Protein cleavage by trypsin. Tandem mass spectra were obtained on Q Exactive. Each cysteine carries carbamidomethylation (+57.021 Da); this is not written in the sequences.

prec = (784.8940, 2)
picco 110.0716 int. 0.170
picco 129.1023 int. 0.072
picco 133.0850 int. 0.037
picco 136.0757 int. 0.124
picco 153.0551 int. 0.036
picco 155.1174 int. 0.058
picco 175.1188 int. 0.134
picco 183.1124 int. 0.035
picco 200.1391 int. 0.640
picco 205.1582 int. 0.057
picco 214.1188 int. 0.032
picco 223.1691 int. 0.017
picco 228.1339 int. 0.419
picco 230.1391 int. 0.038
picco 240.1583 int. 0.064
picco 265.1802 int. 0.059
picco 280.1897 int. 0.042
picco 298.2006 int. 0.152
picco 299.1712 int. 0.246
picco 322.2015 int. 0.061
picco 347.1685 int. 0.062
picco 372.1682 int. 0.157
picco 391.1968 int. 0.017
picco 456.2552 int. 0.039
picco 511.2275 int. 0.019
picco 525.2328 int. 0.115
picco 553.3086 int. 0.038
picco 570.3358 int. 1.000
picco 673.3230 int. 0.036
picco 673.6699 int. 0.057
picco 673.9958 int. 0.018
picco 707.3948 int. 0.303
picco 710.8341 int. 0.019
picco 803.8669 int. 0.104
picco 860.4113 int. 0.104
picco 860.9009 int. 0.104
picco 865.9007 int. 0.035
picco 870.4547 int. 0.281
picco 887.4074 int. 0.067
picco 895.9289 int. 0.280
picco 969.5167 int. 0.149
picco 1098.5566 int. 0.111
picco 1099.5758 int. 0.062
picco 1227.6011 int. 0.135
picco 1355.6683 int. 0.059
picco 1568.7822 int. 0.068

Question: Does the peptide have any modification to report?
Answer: No.

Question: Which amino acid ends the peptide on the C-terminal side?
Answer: Residue: arginine (R).

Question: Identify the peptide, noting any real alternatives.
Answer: GGVQEEVYHPNALR
How sure: 0.99
Runners-up: none in contention

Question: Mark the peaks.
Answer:
imm(H): 110.07
imm(Y): 136.08
y1: 175.12
int. VQ-CO: 200.14
b3: 214.12
int. VQ: 228.13
int. NAL: 299.17
y4-NH3: 456.26
y5-NH3: 553.31
y5: 570.34
y6: 707.39
y7: 870.45
y8: 969.52
y9: 1098.56
y10: 1227.60
y11: 1355.67
prec: 1568.78

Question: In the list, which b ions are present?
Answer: b3.